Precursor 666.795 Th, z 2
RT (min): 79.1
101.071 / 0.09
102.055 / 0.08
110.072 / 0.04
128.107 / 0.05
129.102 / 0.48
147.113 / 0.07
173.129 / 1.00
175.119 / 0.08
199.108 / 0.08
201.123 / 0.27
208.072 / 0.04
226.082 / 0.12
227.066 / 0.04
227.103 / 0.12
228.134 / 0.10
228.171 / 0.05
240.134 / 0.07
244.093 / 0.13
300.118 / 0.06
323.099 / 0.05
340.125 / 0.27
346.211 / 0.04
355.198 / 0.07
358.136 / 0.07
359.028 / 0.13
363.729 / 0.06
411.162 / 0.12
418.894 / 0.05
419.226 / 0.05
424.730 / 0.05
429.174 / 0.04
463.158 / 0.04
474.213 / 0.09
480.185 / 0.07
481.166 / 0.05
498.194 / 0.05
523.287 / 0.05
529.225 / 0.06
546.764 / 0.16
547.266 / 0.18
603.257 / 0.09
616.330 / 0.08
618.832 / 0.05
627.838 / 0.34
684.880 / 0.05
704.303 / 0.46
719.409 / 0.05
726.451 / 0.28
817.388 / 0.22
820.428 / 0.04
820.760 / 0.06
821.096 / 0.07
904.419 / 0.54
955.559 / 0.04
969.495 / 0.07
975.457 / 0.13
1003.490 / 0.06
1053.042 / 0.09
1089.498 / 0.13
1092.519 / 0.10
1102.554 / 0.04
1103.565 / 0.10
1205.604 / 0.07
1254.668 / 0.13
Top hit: ENNASITEC[Nethylmaleimide]AR 0.99
Modified residues: N-ethylmaleimide on C9 | Molecular formula: C52H85N17O22S | Calculated monoisotopic mass: 1331.5776 Da | Explained intensity: 34% | Bonds covered: 8 of 10 | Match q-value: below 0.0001
Fragment assignments:
101.071 / 0.09 <n/a>
102.055 / 0.08 <a(1)>
110.072 / 0.04 <n/a>
128.107 / 0.05 <n/a>
129.102 / 0.48 <n/a>
147.113 / 0.07 <n/a>
173.129 / 1.00 <n/a>
175.119 / 0.08 <y(1)>
199.108 / 0.08 <n/a>
201.123 / 0.27 <n/a>
208.072 / 0.04 <n/a>
226.082 / 0.12 <b(2)-H2O>
227.066 / 0.04 <b(2)-NH3>
227.103 / 0.12 <n/a>
228.134 / 0.10 <n/a>
228.171 / 0.05 <n/a>
240.134 / 0.07 <n/a>
244.093 / 0.13 <b(2)>
300.118 / 0.06 <n/a>
323.099 / 0.05 <n/a>
340.125 / 0.27 <b(3)-H2O>
346.211 / 0.04 <n/a>
355.198 / 0.07 <n/a>
358.136 / 0.07 <b(3)>
359.028 / 0.13 <n/a>
363.729 / 0.06 <n/a>
411.162 / 0.12 <b(4)-H2O>
418.894 / 0.05 <n/a>
419.226 / 0.05 <n/a>
424.730 / 0.05 <n/a>
429.174 / 0.04 <b(4)>
463.158 / 0.04 <n/a>
474.213 / 0.09 <y(3)>
480.185 / 0.07 <n/a>
481.166 / 0.05 <n/a>
498.194 / 0.05 <b(5)-H2O>
523.287 / 0.05 <n/a>
529.225 / 0.06 <n/a>
546.764 / 0.16 <n/a>
547.266 / 0.18 <n/a>
603.257 / 0.09 <y(4)>
616.330 / 0.08 <n/a>
618.832 / 0.05 <n/a>
627.838 / 0.34 <n/a>
684.880 / 0.05 <n/a>
704.303 / 0.46 <y(5)>
719.409 / 0.05 <n/a>
726.451 / 0.28 <n/a>
817.388 / 0.22 <y(6)>
820.428 / 0.04 <n/a>
820.760 / 0.06 <n/a>
821.096 / 0.07 <n/a>
904.419 / 0.54 <y(7)>
955.559 / 0.04 <n/a>
969.495 / 0.07 <n/a>
975.457 / 0.13 <y(8)>
1003.490 / 0.06 <n/a>
1053.042 / 0.09 <n/a>
1089.498 / 0.13 <y(9)>
1092.519 / 0.10 <n/a>
1102.554 / 0.04 <n/a>
1103.565 / 0.10 <n/a>
1205.604 / 0.07 <n/a>
1254.668 / 0.13 <n/a>

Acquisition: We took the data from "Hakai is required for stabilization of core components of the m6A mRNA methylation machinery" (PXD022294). The sample analysed here came from Drosophila melanogaster. Sample conditions: strain: S2R+; material: cells; genotype: control knockdown (lacZ dsRNA). Proteins were digested with trypsin. Fragmentation: HCD; instrument: Q Exactive Plus.